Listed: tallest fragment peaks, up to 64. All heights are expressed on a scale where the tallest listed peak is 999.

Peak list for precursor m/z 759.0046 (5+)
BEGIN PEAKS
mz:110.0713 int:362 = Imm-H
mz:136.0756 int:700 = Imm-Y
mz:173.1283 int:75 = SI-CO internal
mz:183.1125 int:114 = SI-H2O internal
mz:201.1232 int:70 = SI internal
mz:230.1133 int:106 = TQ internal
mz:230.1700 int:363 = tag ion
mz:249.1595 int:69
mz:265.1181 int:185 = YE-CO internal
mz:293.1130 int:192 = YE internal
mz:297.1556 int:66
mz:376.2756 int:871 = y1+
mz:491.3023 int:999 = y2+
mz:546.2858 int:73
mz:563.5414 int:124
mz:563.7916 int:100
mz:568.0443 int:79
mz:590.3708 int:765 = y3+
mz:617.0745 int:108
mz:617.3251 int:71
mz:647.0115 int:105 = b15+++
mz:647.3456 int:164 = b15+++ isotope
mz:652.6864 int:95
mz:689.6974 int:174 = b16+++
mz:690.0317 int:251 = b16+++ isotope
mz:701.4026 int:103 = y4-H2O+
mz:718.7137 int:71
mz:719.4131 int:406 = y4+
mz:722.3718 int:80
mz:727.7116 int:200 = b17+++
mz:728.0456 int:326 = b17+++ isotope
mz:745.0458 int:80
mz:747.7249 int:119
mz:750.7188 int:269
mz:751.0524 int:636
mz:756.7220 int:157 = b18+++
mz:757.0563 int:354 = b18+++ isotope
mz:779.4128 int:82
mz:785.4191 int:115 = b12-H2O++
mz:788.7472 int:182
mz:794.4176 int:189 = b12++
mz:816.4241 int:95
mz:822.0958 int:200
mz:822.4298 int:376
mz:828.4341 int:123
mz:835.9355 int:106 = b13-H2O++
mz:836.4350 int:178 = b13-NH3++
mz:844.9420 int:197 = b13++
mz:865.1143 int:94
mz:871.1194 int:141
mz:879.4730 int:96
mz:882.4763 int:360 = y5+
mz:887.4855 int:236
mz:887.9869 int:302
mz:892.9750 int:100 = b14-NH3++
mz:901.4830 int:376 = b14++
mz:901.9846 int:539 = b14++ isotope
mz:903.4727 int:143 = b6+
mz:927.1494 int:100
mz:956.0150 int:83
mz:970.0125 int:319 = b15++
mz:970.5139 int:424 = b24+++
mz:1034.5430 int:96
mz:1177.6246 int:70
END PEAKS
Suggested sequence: [TMT6plex]-RATTEDRNTALETLHQNSITQVSIYEVDK[TMT6plex], 90%
Modified residues: a TMT 6/10/11-plex tag on the N-terminus and a TMT 6/10/11-plex tag on K29
Precursor error: -1.0 ppm
Bonds covered: 13 of 28
Protein match: Actin-related protein 2/3 complex subunit 1A (Arpc1a, Q9R0Q6)
Protein positions: 309-337
Neutral mass: 3789.987 Da
Residues whose order the peaks leave open: R1-D6, R7-E12, I19-I24

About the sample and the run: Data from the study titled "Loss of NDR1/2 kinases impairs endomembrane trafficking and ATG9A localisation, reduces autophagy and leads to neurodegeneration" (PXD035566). The origin of the sample is Mus musculus. Experimental condition: strain: C57BL/6J background; material: hippocampus; time: postnatal day 20; extract: total proteome (phospho-enrichment flow-through), high-pH reversed-phase fraction; tmt mix: 5 control and 5 Ndr1/2 double knockout hippocampi; fraction: high-pH fraction 4. Proteolysis was carried out with trypsin. For these measurements the instrument was Orbitrap Eclipse and fragmentation was done by HCD.